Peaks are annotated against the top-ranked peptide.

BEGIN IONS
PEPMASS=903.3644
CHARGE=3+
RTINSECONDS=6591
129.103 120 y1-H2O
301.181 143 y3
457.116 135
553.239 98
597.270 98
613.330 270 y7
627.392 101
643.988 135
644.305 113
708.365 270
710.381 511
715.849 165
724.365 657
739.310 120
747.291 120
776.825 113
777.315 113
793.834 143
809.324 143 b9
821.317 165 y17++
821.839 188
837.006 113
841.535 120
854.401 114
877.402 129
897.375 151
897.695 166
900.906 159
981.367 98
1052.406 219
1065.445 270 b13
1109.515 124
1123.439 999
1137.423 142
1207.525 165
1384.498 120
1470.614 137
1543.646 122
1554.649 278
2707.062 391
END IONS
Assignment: M(ox)YQGGAGGAAGGAPSY(ph)GGDDDAAPSGAGPK selected as M+2
Assignment confidence: 30%
Close rivals: M(ox)YQGGAGGAAGGAPS(ph)YGGDDDAAPSGAGPK selected as M+2, 25%
These differ only in where the modification sits.
Measured neutral mass: 2707.071 Da (M+2 peak)

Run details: Phosphopeptide analysis by LC-MS/MS on a TripleTOF 5600; identification with Mascot and label-free quantification with Skyline. Sample conditions: organism: Physcomitrella patens. Digest: trypsin. The instrument was TripleTOF 5600.